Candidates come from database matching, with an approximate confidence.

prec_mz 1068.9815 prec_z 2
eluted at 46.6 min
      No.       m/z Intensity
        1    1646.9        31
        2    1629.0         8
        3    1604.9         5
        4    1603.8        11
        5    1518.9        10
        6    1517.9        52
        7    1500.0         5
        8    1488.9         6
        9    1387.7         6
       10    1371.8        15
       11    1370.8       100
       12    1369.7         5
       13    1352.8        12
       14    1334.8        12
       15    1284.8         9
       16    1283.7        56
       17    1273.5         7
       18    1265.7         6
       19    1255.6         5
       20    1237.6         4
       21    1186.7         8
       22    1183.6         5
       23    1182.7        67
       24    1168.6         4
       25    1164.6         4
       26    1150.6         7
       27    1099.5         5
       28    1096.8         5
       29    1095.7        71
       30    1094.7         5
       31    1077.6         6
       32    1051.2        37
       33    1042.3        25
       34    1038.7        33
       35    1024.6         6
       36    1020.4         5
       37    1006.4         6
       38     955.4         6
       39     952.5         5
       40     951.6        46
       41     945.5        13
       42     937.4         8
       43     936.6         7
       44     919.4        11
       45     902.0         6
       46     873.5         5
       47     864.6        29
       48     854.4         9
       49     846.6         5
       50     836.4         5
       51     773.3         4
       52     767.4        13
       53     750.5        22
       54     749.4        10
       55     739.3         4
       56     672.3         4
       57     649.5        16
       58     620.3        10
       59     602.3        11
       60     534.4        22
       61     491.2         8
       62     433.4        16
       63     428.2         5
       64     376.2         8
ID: SC(+57.02)SGVEFSTSGSSNTDTGK(+229.16), probability 0.99
Modifications: carbamidomethylation on C2 and a TMT 6/10/11-plex tag on K19 | Monoisotopic mass: 2135.9480 Da | Precursor mass error: +0.2 ppm | Bonds covered: 16 of 18 | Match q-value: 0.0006 | Source protein: Non-selective voltage-gated ion channel VDAC2 (Vdac2, Q60930) | Protein's organism: Mus musculus | Neutral mass: 2135.948 Da
Explained peaks:
433.4: y2 +GK(+229.16)
534.4: y3 +T
649.5: y4 +D
750.5: y5 +T
864.6: y6 +N
951.6: y7 +S
1038.7: y8 +S
1095.7: y9 +G
1182.7: y10 +S
1283.7: y11 +T
1370.8: y12 +S
1517.9: y13 +F
1646.9: y14 +E
873.5: y15++ +V
902.0: y16++ +G
945.5: y17++ +S
491.2: b5
620.3: b6 +E
767.4: b7 +F
854.4: b8 +S
955.4: b9 +T
1099.5: b11 +SG
1186.7: b12 +S
1273.5: b13 +S
1387.7: b14 +N
1488.9: b15 +T
1603.8: b16 +D
846.6: y6-H2O
1077.6: y9-H2O
1164.6: y10-H2O
1265.7: y11-H2O
1352.8: y12-H2O
1500.0: y13-H2O
936.6: y17-H2O++
602.3: b6-H2O
749.4: b7-H2O
836.4: b8-H2O
937.4: b9-H2O
1024.6: b10-H2O
1168.6: b12-H2O
1255.6: b13-H2O
1369.7: b14-H2O
739.3: a7
952.5: y7 isotope
1096.8: y9 isotope
1183.6: y10 isotope
1284.8: y11 isotope
1371.8: y12 isotope
1518.9: y13 isotope
1604.9: b16 isotope

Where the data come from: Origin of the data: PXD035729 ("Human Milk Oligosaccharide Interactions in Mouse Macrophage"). The sample was prepared from Mus musculus. Experimental condition: strain: RAW 264.7; material: macrophage cells; extract: streptavidin enrichment of probe-crosslinked proteins. The sample was digested using trypsin. Method used for fragmentation: CID. Fragment m/z values are accurate only to about 0.5.